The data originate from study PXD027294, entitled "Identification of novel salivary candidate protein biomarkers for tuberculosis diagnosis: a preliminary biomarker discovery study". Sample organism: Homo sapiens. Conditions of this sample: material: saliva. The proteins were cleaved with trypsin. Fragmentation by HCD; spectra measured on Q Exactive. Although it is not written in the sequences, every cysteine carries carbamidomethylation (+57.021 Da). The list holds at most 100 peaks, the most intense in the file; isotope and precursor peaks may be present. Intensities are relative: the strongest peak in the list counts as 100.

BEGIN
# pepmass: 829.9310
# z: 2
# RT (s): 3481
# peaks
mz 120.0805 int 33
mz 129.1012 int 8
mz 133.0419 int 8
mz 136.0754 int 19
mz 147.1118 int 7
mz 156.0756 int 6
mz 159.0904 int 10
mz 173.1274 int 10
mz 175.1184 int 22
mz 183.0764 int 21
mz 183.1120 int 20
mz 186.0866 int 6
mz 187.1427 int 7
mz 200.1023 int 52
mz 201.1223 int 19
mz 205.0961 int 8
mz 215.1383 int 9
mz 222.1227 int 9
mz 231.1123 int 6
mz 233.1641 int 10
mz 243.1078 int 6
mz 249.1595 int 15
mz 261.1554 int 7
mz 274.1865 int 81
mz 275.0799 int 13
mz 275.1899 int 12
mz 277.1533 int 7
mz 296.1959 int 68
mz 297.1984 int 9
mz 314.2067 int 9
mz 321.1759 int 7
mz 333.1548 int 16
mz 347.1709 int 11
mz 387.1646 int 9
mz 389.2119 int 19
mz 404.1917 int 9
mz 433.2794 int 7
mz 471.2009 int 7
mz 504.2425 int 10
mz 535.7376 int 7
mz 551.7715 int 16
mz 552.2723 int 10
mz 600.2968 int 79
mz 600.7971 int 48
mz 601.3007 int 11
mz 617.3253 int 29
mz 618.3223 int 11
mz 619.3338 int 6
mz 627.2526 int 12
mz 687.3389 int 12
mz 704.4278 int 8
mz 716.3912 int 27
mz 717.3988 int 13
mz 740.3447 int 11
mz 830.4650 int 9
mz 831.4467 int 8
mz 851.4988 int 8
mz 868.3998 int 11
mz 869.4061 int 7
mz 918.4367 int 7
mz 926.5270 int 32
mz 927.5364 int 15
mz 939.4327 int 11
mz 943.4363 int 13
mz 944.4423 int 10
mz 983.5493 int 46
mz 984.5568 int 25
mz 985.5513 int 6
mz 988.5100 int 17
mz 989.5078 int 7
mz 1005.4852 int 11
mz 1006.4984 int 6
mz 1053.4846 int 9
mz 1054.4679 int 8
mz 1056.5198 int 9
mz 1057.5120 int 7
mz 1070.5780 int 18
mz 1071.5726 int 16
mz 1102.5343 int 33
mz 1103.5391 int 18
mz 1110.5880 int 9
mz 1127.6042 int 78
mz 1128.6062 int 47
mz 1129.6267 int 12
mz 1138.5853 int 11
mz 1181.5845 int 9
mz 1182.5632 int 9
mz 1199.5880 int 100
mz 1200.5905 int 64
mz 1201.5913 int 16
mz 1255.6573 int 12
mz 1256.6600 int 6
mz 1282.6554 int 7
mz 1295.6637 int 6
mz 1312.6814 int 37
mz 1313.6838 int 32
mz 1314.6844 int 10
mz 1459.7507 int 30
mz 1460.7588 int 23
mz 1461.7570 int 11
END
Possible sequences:
1. AQFGQGSGPIVLDDVR: 99%
Modified residues: none; Elemental formula: C72H115N21O24; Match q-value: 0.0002; Organism: Homo sapiens; Neutral mass: 1657.847 Da; Order not fixed by the main ion series: A1-Q2, P9-I10
Fragment matches:
y1: 175.1184
y2: 274.1865
y3: 389.2119
y4: 504.2425
y5: 617.3253
y6: 716.3912
y8: 926.5270
y9: 983.5493
y10: 1070.5780
y11: 1127.6042
y12: 1255.6573
y13: 1312.6814
y14: 1459.7507
b2: 200.1023
b3: 347.1709
b4: 404.1917
y5-NH3: 600.2968
y12-H2O++: 619.3338
y13-NH3: 1295.6637
b2-NH3: 183.0764
b4-NH3: 387.1646
b12-NH3: 1138.5853
internal-GQ: 186.0866
internal-FG: 205.0961
internal-GQG: 243.1078
internal-QFG: 333.1548
F immonium: 120.0805
y2 13C: 275.1899
y5-NH3 13C: 601.3007
y6 13C: 717.3988
y8 13C: 927.5364
y9 13C: 984.5568
y9 13C2: 985.5513
y10 13C: 1071.5726
y11 13C: 1128.6062
y12 13C: 1256.6600
y13 13C: 1313.6838
y13 13C2: 1314.6844
y14 13C: 1460.7588
y14 13C2: 1461.7570